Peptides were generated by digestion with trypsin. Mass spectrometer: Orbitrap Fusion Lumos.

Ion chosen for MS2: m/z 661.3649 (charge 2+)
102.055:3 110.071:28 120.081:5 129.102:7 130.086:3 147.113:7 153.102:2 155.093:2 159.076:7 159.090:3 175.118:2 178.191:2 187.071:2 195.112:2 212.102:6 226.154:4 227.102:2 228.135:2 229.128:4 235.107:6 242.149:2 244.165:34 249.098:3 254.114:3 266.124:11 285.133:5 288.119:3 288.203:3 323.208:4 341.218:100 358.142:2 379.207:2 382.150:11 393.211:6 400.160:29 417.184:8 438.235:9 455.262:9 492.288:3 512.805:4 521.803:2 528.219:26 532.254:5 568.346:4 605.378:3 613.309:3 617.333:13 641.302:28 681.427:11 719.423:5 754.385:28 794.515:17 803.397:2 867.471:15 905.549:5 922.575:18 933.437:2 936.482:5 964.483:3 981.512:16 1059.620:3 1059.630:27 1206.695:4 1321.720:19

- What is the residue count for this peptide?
  11 residues in total.

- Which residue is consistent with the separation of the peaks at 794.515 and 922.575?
  The distance between the peaks is 128.060, which fits the residue mass of glutamine (Q), 128.059.

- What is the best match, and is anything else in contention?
  DFHQLLLNPPK (0.99)

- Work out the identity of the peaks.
  110.07: Imm-H, 120.08: Imm-F, 129.10: y1-H2O, 130.09: y1-NH3, 147.11: y1, 195.11: internal-PP, 212.10: internal-NP, 226.15: y2-H2O, 228.14: internal-LN, 235.11: a2, 242.15: internal-QL, 244.17: y2, 266.12: internal-HQ, 285.13: internal-FH, 323.21: y3-H2O, 341.22: y3, 379.21: internal-HQL, 382.15: b3-H2O, 400.16: b3, 438.24: y4-NH3, 455.26: y4, 521.80: y9-NH3++, 528.22: b4, 568.35: y5, 613.31: a5, 641.30: b5, 681.43: y6, 754.39: b6, 794.52: y7, 867.47: b7, 905.55: y8-NH3, 922.58: y8, 964.48: b8-NH3, 981.51: b8, 1059.63: y9, 1206.70: y10, 1321.72: p

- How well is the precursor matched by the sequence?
  The mass error is -2.9 ppm, as the calculated m/z is 661.3668.

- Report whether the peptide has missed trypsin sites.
  There are none.